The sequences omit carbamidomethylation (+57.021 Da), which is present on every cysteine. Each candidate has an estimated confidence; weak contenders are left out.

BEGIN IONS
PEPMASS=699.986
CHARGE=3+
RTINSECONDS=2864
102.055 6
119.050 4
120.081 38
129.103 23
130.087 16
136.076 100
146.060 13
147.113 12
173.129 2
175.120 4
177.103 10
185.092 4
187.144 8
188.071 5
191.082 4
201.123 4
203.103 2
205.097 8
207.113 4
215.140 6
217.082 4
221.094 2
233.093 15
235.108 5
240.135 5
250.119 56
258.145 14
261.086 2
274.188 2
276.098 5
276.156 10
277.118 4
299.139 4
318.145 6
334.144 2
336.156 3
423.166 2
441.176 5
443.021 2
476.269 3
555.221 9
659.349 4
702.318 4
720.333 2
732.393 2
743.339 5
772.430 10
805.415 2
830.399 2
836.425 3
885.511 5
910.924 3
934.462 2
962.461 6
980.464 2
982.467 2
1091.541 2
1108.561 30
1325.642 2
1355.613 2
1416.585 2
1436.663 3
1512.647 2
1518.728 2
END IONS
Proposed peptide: NYYGFETDPDRTYSIEK
Reliability: 90%
Mods: none
Theoretical neutral mass: 2096.9327 Da
Explained intensity: 67%
Backbone bonds with an ion: 6 of 16
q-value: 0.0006
Measured neutral mass: 2096.936 Da
Order taken from the database: N1-Y2, G4-D8, P9-Y13, S14-I15
Identified fragments:
m/z 147.113: y1 +K
m/z 276.156: y2 +E
m/z 476.269: y4 +SI
m/z 1108.561: y9
m/z 910.924: y15²⁺
m/z 441.176: b3 +NYY
m/z 129.103: y1-H2O
m/z 130.087: y1-NH3
m/z 258.145: y2-H2O
m/z 1091.541: y9-NH3
m/z 1436.663: y12-NH3
m/z 261.086: b2-NH3
m/z 423.166: b3-H2O
m/z 250.119: a2
m/z 173.129: internal SI-CO
m/z 177.103: internal GF-CO
m/z 201.123: internal SI
m/z 205.097: internal GF
m/z 217.082: internal TD
m/z 221.094: internal YG
m/z 277.118: internal FE
m/z 720.333: internal PDRTYS
m/z 102.055: imm. E
m/z 120.081: imm. F
m/z 136.076: imm. Y

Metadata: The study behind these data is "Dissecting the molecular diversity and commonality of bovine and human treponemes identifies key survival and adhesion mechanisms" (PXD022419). Conditions of this sample: material: cell pellet. The protease used was trypsin. Data were collected on Q Exactive.